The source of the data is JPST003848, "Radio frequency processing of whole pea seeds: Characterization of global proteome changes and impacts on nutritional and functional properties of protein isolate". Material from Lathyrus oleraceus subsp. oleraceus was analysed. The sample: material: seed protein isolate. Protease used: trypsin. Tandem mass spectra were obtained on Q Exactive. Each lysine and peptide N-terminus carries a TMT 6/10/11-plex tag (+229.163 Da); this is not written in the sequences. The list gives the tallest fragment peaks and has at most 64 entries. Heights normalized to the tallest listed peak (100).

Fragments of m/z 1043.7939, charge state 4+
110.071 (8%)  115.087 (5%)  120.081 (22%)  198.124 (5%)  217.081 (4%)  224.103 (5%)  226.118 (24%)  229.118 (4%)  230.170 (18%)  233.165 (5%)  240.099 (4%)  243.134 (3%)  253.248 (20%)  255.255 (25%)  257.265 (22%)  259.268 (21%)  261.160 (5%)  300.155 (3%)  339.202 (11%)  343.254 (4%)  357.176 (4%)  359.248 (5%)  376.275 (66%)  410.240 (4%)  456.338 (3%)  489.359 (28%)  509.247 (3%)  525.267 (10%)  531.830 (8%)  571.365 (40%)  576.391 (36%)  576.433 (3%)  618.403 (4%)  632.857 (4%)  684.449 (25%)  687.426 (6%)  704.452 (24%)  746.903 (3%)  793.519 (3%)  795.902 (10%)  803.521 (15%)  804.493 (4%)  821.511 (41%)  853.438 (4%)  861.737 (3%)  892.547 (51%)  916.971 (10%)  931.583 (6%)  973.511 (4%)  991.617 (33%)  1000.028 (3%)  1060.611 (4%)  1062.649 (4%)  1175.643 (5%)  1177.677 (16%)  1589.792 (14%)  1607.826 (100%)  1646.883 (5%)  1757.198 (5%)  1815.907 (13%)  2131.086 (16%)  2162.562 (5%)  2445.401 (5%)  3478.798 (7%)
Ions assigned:
* 1607.826 = b13
* 376.275 = y1
* 892.547 = b6
* 821.511 = b5
* 571.365 = b3
* 576.391 = y3
* 991.617 = b7
* 489.359 = y2
* 684.449 = b4
* 226.118 = PQ internal
* 704.452 = y4
* 120.081 = imm. F
* 230.170 = tag ion
* 1177.677 = b9
* 803.521 = y5
* 1815.907 = b15-NH3
* 339.202 = PQL internal
* 525.267 = PQLAD internal
* 795.902 = b13-NH3++
* 916.971 = b15++
* 110.071 = imm. H
* 531.830 = b8++
* 687.426 = y4-NH3
* 931.583 = y6
* 1175.643 = y8
* 198.124 = PQ-CO internal
* 233.165 = FI-CO internal
* 359.248 = y1-NH3
* 261.160 = FI internal
* 357.176 = EQV internal
* 632.857 = b10++
* 410.240 = PQLA internal
* 229.118 = LN[Deamidated] internal
* 1062.649 = b8
* 1060.611 = y7
* 217.081 = ES internal
* 973.511 = b16++
* 343.254 = b1
* 456.338 = b2
* 746.903 = b12++
* 300.155 = LAD internal
* 1000.028 = b17-H2O++
* 243.134 = IE internal
First choice: LLN[Deamidated]LHAVADSNNDPQLADFIESEFLDEQVQSIK
Probability: 0.99
Chemical formula: C179[13C]8H293N43[15N]2O62 | Calculated mass: 4171.1367 Da | Cleavages seen: 22 of 32 | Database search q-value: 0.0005 | Measured neutral mass: 4171.146 Da | Order not shown by the fragments: P14-Q15, A17-L25